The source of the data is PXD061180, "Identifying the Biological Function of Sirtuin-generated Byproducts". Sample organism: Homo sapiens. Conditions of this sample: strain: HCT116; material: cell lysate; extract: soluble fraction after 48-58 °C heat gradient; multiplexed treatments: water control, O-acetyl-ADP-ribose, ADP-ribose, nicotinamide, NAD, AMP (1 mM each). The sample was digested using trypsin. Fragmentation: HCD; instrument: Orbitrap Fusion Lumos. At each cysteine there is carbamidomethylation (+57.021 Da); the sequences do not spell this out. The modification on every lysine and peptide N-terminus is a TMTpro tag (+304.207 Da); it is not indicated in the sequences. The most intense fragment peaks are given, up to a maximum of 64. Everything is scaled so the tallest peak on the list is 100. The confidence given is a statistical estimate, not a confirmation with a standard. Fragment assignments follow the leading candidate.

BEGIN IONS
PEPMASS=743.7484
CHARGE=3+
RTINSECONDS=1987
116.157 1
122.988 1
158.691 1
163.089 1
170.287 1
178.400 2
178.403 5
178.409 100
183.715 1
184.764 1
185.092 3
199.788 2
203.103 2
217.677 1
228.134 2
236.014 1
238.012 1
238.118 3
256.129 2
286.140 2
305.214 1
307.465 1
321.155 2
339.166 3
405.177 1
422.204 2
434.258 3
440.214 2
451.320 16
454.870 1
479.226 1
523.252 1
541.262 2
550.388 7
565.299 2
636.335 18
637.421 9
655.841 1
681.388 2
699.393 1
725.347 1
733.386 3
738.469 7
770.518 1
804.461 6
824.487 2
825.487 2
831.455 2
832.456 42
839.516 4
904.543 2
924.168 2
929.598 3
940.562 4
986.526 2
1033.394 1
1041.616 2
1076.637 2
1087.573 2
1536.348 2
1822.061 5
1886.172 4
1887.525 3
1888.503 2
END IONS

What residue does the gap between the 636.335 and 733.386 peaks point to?
The gap comes to 97.051. The residue that fits is proline (P), residue mass 97.053.

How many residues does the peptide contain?
16 amino acid residues.

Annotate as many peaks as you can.
y1 451.32, y2 550.39, y3 637.42, y4 738.47, y5 839.52, y6 940.56, y7 1041.62, y11 2+ 699.39, b1 434.26, b2 565.30, b3 636.34, b4 733.39, b5 832.46, b7 986.53, b8 1087.57, a5 804.46, int. PGT-H2O 238.12, int. PGT 256.13, tag ion 305.21

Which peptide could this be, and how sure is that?
EMAPVPGTTTTTTSVK
Confidence in the match: very high, 99%

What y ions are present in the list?
y1, y2, y3, y4, y5, y6, y7 and y11.